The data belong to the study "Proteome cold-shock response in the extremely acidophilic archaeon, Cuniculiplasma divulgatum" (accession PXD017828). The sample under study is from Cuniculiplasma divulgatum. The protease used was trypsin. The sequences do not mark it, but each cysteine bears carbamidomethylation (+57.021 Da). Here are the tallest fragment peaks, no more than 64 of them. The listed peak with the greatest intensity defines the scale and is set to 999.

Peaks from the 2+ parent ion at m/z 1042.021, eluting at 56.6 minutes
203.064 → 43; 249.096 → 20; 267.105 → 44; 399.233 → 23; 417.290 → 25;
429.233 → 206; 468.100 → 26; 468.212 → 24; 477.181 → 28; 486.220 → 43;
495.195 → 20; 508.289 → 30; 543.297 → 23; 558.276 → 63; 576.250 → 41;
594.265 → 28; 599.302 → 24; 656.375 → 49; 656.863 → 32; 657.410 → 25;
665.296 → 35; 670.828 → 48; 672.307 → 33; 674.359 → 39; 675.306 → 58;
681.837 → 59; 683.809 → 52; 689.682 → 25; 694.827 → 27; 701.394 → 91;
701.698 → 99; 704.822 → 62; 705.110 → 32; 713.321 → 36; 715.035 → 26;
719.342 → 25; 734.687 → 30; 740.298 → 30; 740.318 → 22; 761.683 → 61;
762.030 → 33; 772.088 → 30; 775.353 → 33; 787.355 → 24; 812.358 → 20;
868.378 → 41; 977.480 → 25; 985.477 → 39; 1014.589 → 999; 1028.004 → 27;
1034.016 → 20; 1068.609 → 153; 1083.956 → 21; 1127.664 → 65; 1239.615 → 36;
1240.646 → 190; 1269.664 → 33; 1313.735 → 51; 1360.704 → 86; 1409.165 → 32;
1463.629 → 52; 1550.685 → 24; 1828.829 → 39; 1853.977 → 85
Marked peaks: {"y9": 977.480, "y11 +VY": 1239.615, "y18^2": 985.477, "b4": 429.233}
Assignment: ITDVMQGVVYGTQTSEINK 60%
Precursor neutral mass: 2082.027 Da